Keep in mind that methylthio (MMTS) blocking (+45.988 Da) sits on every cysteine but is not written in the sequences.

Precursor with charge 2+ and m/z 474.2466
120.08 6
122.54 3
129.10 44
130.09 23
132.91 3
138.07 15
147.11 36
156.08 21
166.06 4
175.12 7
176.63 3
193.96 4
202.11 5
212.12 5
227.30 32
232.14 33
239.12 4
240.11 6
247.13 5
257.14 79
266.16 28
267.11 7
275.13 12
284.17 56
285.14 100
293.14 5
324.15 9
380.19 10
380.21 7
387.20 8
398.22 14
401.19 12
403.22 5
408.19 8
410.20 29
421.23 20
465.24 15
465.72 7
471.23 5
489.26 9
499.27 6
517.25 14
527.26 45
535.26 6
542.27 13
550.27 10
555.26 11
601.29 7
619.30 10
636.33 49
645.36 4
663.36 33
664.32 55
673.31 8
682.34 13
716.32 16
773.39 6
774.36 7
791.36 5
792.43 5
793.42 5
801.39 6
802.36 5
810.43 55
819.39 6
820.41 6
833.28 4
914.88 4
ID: HFIEHHK, 0.99
Modified residues: none | Theoretical neutral mass: 946.4773 Da | Mass error: +1.4 ppm | Cleavages seen: 6 of 6 | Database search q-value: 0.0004 | Order not fixed by the main ion series: none
Matched peaks:
147.11 → y1
284.17 → y2
421.23 → y3
550.27 → y4
663.36 → y5
810.43 → y6
285.14 → b2
398.22 → b3
527.26 → b4
664.32 → b5
801.39 → b6
401.19 → b6^2
129.10 → y1-H2O
130.09 → y1-NH3
266.16 → y2-H2O
403.22 → y3-H2O
645.36 → y5-H2O
380.21 → b3-H2O
257.14 → a2
499.27 → a4
636.33 → a5
773.39 → a6
465.24 → precursor-H2O^2
239.12 → internal-EH-CO
247.13 → internal-HH-CO
267.11 → internal-EH
275.13 → internal-HH
380.19 → internal-IEH
517.25 → internal-IEHH
120.08 → F immonium

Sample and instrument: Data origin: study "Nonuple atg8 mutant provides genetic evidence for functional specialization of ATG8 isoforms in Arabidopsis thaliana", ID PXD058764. Taxonomy: Arabidopsis thaliana. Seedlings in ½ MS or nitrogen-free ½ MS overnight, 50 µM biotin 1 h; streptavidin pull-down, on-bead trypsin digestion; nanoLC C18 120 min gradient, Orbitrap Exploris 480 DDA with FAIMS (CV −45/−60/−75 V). Conditions of this sample: strain: Col-0; material: seedlings, 7-day-old; extract: streptavidin pull-down of biotinylated proteins, on-bead trypsin digest. Protease used: trypsin. Acquisition: HCD on Orbitrap Exploris 480.